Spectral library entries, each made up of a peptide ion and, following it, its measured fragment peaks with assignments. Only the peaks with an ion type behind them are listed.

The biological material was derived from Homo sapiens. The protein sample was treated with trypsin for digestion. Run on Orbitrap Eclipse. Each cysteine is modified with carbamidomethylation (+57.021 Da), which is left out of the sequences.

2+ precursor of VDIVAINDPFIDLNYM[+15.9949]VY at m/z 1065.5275
136.075	26	imm. Y
182.081	11	y1
215.103	14	b2
281.149	19	y2
300.193	11	a3
328.187	100	b3
343.162	19	int IND
399.225	53	int DIVA
410.173	11	y3-H2O
414.200	15	int AIND
425.150	16	int NYM[+15.9949]
427.255	28	b4
428.187	17	y3
470.297	11	a5
473.242	37	int DPFI
498.294	64	b5
611.373	20	b6
700.370	12	int PFIDLN
725.422	13	b7
840.442	21	b8
1084.582	12	b10
Probability: 0.99